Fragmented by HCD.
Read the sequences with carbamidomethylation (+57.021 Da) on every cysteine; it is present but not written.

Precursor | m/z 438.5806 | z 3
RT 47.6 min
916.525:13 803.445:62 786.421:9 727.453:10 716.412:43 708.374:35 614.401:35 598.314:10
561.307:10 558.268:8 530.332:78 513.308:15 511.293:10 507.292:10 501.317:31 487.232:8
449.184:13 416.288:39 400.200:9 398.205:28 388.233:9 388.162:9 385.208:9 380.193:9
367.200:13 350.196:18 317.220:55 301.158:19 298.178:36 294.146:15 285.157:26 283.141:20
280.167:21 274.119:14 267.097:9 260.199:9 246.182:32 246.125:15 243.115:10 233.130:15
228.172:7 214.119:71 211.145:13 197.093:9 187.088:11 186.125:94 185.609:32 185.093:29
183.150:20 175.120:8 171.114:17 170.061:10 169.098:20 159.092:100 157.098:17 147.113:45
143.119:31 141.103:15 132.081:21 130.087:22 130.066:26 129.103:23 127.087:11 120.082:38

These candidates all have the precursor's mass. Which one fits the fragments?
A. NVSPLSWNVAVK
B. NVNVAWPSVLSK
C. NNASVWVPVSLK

A

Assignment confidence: confident
Explained peaks: {"159.09": "imm. W", "186.13": "a2", "530.33": "y5", "214.12": "b2", "803.45": "y7", "317.22": "y3", "147.11": "y1", "716.41": "y6", "416.29": "y4", "298.18": "internal-SPL", "246.18": "y2", "143.12": "internal-VA-CO", "185.09": "internal-SP", "398.21": "b4", "285.16": "internal-NVA", "129.10": "y1-H2O", "130.09": "y1-NH3", "280.17": "internal-SPL-H2O", "183.15": "internal-PL-CO", "283.14": "b3-H2O", "350.20": "y6-NH3++", "157.10": "internal-SP-CO", "171.11": "internal-VA", "513.31": "y5-NH3", "246.13": "internal-SW-CO", "274.12": "internal-SW", "916.53": "y8", "211.15": "internal-PL", "511.29": "b5", "507.29": "y9++", "400.20": "internal-WNV", "385.21": "internal-SPLS", "786.42": "y7-NH3", "380.19": "b4-H2O", "197.09": "b2-NH3", "388.16": "internal-SWN", "487.23": "internal-SWNV", "228.17": "y2-H2O"}